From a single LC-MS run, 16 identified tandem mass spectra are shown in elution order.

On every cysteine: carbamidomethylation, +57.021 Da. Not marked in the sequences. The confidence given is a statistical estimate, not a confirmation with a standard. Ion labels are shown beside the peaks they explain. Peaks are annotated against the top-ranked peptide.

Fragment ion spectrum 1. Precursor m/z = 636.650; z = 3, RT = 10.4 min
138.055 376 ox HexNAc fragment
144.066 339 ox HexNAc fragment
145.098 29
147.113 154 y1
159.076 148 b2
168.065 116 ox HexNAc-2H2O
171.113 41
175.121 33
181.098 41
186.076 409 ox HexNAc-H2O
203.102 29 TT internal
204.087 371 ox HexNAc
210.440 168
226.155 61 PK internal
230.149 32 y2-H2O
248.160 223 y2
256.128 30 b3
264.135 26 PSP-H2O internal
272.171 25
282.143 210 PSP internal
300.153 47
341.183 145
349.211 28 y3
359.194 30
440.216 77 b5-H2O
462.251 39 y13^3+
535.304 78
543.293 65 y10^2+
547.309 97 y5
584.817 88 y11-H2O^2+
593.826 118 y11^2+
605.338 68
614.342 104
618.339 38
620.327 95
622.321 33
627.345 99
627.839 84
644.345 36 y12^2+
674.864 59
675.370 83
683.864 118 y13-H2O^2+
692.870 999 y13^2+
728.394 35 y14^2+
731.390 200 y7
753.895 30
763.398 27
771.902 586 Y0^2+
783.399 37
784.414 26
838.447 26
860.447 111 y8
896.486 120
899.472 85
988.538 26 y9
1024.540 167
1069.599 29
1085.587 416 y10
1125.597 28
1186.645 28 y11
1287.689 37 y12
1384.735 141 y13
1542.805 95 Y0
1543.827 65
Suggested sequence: SAPTTPKEPSPTTTK with O-linked sugar of composition HexNAc1Hex1 (+365.132 Da) (unlocalised) (probable)

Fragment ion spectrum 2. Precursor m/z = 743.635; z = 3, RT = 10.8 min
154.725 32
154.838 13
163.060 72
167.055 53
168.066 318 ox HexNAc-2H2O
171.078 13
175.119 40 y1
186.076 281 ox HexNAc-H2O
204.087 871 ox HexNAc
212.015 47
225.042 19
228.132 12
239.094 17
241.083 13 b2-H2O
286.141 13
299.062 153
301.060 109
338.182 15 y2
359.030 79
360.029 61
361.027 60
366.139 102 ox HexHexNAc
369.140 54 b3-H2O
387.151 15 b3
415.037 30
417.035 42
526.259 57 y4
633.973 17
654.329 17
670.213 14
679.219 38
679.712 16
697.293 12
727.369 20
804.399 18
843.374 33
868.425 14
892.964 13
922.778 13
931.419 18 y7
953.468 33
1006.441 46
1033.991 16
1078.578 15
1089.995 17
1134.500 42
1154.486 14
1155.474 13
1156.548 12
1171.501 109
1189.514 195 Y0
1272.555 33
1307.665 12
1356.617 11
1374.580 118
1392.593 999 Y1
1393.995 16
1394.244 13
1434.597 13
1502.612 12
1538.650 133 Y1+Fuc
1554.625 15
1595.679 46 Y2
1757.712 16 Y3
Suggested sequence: EEQYN(HexNAc2Hex3Fuc1)STYR selected as M+1 (probable)

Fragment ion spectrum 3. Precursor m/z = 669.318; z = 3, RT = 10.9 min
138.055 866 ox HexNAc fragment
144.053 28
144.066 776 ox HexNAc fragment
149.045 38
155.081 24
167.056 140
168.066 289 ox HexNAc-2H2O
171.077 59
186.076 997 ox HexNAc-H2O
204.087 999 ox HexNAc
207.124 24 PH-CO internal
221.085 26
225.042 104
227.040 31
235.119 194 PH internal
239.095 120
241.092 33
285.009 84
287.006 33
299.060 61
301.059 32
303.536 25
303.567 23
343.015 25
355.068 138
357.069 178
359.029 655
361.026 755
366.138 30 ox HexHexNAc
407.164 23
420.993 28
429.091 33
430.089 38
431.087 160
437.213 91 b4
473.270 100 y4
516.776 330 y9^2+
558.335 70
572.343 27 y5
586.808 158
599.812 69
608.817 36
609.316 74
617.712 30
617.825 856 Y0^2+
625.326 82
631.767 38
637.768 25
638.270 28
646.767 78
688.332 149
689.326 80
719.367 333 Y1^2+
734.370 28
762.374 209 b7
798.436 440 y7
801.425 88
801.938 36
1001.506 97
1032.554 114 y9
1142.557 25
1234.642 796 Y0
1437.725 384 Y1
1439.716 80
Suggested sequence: TTPHPEVPQTK, carrying O-linked sugar of composition HexNAc3Hex1 (+771.291 Da) at an undetermined site (probable)

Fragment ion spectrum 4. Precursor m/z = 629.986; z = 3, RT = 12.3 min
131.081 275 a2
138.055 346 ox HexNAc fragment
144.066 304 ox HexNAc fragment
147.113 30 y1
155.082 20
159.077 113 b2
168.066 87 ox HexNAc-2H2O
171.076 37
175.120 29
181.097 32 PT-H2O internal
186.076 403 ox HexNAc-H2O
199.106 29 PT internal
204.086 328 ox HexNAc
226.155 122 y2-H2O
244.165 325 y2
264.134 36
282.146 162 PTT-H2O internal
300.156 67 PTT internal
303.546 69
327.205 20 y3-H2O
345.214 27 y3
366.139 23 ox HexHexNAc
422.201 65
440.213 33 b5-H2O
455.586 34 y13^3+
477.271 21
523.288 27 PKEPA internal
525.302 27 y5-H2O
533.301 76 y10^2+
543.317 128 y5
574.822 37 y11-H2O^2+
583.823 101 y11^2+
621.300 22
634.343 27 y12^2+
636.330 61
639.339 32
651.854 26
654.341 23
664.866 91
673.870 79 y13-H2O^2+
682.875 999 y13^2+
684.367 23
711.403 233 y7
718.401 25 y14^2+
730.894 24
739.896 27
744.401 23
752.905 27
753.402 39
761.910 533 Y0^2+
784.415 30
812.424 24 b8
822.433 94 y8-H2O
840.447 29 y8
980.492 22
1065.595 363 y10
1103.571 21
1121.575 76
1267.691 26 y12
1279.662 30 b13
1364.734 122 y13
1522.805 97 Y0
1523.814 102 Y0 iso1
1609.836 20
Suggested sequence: SAPTTPKEPAPTTPK + O-linked sugar of composition HexNAc1Hex1 (+365.132 Da) (site open) (probable)

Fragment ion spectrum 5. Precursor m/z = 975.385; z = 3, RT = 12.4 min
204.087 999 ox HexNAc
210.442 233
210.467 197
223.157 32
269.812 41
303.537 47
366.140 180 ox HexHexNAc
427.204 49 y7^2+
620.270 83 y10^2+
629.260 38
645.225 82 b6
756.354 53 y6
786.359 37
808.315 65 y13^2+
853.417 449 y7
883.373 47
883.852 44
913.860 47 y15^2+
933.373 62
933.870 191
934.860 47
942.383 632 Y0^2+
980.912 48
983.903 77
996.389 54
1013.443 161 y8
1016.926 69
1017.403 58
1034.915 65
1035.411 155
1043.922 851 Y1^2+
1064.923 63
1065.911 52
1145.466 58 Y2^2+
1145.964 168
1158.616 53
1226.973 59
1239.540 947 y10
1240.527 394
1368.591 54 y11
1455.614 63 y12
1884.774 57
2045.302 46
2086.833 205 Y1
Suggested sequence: GPNCSEPECPGNCHLR carrying about 1038 Da of N-glycan of unsettled composition, taking the precursor as the M+2 isotope peak (probable)

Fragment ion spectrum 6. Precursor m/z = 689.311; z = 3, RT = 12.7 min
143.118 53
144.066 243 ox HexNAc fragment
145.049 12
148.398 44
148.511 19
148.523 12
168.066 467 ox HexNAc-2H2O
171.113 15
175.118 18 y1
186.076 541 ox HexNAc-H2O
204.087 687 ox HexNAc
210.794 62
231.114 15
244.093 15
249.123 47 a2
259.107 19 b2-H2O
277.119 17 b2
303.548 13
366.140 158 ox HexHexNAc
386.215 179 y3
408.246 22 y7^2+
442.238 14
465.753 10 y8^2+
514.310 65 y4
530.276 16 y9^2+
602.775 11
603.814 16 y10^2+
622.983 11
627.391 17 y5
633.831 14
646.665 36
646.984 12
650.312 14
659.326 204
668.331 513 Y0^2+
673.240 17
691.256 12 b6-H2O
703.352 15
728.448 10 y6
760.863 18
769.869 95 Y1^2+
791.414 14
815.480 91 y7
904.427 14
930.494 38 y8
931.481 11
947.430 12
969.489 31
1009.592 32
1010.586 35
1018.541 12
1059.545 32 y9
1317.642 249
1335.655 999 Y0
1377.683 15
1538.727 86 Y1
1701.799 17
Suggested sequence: EFEDSTLKPNR, carrying O-linked sugar of composition HexNAc2Hex2 (+730.264 Da) at an undetermined site (probable)

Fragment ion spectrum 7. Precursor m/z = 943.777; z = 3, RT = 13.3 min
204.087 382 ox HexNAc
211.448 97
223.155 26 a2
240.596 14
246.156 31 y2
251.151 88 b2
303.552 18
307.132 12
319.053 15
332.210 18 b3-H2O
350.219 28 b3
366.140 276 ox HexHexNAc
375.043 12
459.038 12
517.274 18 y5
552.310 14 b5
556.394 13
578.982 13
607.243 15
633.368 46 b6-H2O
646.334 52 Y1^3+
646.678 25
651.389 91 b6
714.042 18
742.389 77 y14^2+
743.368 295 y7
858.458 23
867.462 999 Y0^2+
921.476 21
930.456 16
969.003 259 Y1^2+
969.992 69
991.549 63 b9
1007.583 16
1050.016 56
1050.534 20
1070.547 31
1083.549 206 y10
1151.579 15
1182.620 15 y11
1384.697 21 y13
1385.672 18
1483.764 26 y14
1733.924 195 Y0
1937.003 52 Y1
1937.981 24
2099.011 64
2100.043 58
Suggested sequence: HLVTTVPKDPEAAEAR + O-linked sugar of composition HexNAc3Hex3 (+1095.397 Da) (site open) (probable)

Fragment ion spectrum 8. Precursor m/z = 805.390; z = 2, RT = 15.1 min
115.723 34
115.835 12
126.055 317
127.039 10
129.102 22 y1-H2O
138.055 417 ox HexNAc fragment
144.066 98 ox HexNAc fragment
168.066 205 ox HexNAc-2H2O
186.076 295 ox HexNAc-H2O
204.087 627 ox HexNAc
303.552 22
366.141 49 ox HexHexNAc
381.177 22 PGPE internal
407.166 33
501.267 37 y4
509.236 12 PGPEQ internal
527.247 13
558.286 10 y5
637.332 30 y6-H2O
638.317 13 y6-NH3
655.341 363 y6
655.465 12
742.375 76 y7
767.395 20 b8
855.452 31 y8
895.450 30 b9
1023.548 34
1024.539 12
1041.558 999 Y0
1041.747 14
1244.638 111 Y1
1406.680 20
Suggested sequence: VSLSPGPEQK + O-linked sugar of composition HexNAc2Hex1 (+568.212 Da) (site open) (probable)

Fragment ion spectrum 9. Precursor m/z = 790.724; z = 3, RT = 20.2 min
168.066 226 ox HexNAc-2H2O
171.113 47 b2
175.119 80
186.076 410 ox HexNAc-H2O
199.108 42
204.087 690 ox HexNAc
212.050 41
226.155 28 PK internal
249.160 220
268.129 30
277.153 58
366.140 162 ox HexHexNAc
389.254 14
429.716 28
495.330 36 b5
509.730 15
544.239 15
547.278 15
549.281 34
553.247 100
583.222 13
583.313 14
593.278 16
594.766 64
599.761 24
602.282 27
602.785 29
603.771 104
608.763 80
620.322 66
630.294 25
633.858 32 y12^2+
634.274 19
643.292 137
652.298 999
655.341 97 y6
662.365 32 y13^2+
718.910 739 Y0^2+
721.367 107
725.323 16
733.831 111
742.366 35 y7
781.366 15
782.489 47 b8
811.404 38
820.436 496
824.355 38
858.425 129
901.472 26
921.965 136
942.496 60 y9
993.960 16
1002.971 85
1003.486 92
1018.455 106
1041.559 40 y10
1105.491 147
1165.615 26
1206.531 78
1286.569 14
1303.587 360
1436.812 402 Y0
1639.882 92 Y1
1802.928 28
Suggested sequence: IGPKVSLSPGPEQK with O-linked sugar of composition HexNAc3Hex2 (+933.344 Da); the site is not settled (probable)

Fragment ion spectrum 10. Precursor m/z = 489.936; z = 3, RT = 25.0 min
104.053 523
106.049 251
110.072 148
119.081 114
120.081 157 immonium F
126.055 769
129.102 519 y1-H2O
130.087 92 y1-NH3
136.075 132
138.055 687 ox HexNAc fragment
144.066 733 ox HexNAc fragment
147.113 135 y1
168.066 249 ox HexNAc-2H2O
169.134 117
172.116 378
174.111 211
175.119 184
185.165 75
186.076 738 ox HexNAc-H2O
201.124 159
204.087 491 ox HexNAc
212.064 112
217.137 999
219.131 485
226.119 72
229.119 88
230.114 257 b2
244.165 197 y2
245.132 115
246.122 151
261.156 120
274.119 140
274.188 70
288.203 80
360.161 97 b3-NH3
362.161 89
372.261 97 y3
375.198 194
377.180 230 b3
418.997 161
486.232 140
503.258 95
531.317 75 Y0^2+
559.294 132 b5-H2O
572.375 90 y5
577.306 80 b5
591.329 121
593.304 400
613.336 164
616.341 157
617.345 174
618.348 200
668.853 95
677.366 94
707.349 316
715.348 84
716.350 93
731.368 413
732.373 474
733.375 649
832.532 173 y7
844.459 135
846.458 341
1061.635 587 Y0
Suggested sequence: TQFISLKPK and O-linked sugar of composition HexNAc2 (+406.159 Da), position not fixed by the fragments (probable)

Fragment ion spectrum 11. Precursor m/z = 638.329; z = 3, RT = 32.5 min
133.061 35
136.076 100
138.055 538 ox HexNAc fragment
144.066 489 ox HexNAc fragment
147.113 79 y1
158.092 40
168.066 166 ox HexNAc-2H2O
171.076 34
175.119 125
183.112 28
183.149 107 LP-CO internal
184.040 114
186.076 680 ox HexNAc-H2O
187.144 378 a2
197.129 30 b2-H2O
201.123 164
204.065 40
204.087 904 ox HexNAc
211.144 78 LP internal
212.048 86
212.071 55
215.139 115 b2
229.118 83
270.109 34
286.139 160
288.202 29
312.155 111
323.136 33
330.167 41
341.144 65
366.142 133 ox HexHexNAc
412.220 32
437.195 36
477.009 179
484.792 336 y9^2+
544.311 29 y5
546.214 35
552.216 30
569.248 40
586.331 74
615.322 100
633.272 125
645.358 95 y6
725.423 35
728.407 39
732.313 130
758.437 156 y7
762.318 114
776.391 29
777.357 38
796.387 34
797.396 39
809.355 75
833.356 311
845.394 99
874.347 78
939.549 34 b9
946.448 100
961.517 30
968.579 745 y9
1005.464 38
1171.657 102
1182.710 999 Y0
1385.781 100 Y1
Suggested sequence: TLPILTTQAPK with O-linked sugar of composition HexNAc2Hex2 (+730.264 Da) (unlocalised) (probable)

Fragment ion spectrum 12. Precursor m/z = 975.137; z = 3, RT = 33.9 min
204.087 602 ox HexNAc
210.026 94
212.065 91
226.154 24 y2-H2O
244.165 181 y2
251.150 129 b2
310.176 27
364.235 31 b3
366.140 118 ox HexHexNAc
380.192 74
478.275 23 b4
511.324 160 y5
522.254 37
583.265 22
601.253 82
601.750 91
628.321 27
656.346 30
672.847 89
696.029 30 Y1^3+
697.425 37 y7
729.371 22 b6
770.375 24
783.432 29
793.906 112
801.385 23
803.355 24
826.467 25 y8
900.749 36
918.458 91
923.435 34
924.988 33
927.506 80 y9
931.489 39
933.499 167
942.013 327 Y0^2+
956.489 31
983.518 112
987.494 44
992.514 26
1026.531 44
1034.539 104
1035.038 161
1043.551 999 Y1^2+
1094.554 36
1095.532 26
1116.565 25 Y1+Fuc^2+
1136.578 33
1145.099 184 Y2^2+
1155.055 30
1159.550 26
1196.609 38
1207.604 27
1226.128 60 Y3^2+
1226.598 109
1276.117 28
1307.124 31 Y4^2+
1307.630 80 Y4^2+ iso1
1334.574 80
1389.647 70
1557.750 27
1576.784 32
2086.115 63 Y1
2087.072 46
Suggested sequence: LHINHNN(HexNAc2Hex3Fuc1)LTESVGPLPK selected as M+2 (probable)
Protein match: Lumican (LUM, P51884)

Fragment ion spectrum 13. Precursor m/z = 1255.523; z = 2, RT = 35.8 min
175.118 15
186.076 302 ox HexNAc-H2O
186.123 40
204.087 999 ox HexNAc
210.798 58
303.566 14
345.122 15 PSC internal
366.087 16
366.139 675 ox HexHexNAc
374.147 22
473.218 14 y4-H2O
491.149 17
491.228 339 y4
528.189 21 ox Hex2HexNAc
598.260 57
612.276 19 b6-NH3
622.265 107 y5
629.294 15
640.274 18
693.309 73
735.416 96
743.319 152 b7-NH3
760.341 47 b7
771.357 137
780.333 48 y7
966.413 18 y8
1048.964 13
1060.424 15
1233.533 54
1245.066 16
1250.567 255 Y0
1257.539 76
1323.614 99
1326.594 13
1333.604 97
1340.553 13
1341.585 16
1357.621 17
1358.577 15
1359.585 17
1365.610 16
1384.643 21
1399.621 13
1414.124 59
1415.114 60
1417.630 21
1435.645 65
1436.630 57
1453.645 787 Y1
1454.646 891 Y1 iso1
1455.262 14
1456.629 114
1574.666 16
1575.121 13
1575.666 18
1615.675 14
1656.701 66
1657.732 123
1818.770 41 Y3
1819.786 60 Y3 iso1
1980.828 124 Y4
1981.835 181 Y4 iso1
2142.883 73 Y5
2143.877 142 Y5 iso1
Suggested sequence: LGNWSAMPSCK carrying about 1257 Da of N-glycan of unsettled composition, taking the precursor as the M+2 isotope peak (probable)

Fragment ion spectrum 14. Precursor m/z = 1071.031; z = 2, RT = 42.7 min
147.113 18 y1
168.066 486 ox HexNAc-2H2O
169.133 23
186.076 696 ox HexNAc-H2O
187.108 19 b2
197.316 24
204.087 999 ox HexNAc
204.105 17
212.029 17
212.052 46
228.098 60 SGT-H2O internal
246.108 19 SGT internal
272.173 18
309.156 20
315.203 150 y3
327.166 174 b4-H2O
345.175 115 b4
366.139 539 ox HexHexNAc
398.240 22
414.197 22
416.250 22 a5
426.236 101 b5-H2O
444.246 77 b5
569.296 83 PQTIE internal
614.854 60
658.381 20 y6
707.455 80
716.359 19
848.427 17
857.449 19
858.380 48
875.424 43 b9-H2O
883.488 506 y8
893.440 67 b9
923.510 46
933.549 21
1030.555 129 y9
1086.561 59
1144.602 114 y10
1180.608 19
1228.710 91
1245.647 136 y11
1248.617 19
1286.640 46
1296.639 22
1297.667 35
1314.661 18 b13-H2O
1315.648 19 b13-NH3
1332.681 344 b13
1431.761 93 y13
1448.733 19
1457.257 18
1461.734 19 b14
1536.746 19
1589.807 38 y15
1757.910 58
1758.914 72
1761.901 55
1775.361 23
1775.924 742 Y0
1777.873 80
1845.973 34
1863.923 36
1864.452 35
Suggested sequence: VSGTVSTNFPQTIEPAK, carrying O-linked sugar of composition HexNAc1Hex1 (+365.132 Da) at an undetermined site (probable)

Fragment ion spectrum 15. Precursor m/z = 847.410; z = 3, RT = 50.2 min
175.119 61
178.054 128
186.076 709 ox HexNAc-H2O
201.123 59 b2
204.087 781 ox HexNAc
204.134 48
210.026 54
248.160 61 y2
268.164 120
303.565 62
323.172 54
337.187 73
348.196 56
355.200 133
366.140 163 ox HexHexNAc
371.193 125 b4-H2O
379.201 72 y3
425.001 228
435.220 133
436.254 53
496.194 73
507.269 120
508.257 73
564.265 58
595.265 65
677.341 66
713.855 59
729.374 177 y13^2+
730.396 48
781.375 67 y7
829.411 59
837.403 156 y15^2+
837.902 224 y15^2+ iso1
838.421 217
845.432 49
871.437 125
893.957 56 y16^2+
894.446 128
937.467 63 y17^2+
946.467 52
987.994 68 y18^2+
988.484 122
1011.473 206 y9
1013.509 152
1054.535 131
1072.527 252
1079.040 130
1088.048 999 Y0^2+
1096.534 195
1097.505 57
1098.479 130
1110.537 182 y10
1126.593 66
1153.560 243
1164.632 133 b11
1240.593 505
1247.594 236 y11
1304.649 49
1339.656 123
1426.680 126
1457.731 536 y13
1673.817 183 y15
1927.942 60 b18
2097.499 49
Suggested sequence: LSTSLSEPIHVTESSVEMTK + O-linked sugar of composition HexNAc1Hex1 (+365.132 Da) (site open) (probable)

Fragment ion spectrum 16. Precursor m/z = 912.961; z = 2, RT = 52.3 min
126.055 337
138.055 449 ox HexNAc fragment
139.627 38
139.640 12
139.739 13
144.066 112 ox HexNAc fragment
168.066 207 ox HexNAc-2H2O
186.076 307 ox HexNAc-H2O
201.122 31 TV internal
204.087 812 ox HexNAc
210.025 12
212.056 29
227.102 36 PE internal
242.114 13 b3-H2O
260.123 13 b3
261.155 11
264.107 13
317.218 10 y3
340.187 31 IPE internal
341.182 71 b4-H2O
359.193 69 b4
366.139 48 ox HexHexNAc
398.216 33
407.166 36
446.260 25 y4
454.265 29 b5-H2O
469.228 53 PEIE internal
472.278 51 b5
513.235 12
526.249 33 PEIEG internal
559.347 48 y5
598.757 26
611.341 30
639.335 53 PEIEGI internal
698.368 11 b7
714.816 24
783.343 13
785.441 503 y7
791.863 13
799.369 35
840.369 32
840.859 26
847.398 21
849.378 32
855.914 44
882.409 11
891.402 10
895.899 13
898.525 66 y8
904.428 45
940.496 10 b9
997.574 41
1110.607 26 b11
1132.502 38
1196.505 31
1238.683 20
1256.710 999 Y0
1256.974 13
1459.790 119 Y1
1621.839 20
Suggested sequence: SATVIPEIEGIK and O-linked sugar of composition HexNAc2Hex1 (+568.212 Da), position not fixed by the fragments (probable)

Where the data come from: The sample analysed here came from Homo sapiens. Sample conditions: material: aortic valve leaflet; extract: 4 M guanidine hydrochloride extract (core matrisome), deglycosylated. The proteins were cleaved with trypsin. Instrument: Q Exactive HF, HCD.